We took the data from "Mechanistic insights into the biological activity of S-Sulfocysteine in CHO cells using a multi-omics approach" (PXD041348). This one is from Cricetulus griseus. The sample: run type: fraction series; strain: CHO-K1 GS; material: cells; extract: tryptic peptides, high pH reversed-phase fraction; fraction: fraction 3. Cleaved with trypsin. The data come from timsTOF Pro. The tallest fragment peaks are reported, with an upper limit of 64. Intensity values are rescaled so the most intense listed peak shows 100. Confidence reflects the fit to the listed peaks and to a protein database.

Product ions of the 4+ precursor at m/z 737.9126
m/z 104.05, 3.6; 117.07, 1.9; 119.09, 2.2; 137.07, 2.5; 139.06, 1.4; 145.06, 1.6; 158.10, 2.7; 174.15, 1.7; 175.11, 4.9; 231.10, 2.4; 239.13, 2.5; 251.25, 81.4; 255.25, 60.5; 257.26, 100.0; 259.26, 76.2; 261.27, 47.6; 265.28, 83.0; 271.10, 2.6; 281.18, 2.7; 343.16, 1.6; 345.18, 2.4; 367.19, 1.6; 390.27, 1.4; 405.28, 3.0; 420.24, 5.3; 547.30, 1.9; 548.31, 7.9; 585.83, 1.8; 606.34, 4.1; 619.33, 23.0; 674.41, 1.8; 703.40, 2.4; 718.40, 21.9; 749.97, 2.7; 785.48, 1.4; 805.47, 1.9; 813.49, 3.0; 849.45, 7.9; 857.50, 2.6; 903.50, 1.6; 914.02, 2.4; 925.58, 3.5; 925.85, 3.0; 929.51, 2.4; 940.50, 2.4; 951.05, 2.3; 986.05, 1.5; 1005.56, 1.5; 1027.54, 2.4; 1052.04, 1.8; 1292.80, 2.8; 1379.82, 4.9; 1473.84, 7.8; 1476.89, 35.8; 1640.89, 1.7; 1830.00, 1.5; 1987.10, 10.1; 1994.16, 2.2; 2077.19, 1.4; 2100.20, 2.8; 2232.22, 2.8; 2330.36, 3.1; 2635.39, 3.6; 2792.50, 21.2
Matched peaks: 749.97 [y8²⁺], 785.48 [y9²⁺], 857.50 [y11²⁺], 1987.10 [y14], 2100.20 [y15], 420.24 [b1], 548.31 [b2], 619.33 [b3], 718.40 [b4], 849.45 [b5], 158.10 [y1-NH3], 805.47 [y10-NH3²⁺], 104.05 [immonium M]
Interpretation: [TMTpro]-DQAVMISGESGAGK[TMTpro]TEATK[TMTpro]R
Probability correct: 90%
Chemical formula: C106[13C]21H217N29[15N]6O41S | Mass error: -0.2 ppm | Intensity explained: 13% | Bonds covered: 9 of 19 | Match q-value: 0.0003 | Precursor neutral mass: 2947.621 Da | Stretches of unproven order: S7-E9, S10-G11, G13-R20